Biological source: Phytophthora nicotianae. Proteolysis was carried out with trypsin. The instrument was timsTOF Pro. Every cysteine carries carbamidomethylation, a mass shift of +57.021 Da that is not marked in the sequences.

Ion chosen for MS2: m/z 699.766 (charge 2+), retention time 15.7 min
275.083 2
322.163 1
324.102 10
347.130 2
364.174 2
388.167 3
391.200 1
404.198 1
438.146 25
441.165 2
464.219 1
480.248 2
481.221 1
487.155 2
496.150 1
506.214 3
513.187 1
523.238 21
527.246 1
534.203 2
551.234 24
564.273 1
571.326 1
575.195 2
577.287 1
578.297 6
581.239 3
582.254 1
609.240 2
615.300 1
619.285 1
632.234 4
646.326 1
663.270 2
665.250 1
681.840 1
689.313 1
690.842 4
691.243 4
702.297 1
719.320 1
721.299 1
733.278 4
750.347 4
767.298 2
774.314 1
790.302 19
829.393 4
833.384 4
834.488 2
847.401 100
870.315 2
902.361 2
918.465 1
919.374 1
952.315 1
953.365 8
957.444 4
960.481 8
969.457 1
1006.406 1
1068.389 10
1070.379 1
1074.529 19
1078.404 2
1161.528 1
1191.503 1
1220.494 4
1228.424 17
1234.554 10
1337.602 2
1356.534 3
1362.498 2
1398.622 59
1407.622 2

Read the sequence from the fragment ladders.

A precursor at m/z 699.766 with charge 2+ means a neutral mass of 1397.517 Da.

y series, reading in from the C-terminus, initial value water plus a proton (19.018):
y ion 438.146: +419.128 = residues left unassigned
y ion 575.195: +137.049 = H
y ion 632.234: +57.039 = G
y ion 733.278: +101.044 = T
y ion 790.302: +57.024 = G
y ion 953.365: +163.063 = Y
y ion 1068.389: +115.024 = D
y ion 1228.424: +160.035 = C(+57.02)
Subtract the last y ion from the whole peptide (MH+): 170.10 = a gap that may be A + V, or G + L/I (this step gives no order)

The b ladder begins at 1.007 (a proton) and is read from the N-terminus:
b ion 609.240: +608.233 = residues left unassigned
b ion 767.298: +158.058 = a gap that may be A + S, or G + T (this step gives no order)
b ion 1220.494: +453.196 = residues left unassigned
From the end of the b ladder to the whole peptide (MH+, less water): 160.02 = C(+57.02)

Joining the ladders at b 1220.494 and y 438.146: 259.11 = a gap that may be C(+57.02) + V, or M + Q (this step gives no order)

Result: [170.10]CDYGTGH[259.11]C, incomplete where a mass is shown.

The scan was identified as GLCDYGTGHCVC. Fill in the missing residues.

- GL: calculated 170.106, observed 170.10
- C(+57.02)V: calculated 259.099, observed 259.11
Calculated mass 1397.516 Da; observed 1397.517 Da.

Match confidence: confident, 99%
Ions assigned: 438.15 y_3, 496.15 int(CDYG), 575.20 y_4, 581.24 a_5, 609.24 b_5, 632.23 y_5, 691.24 precursor-NH3++, 733.28 y_6, 767.30 b_7, 790.30 y_7, 953.37 y_8, 1068.39 y_9, 1220.49 b_11, 1228.42 y_10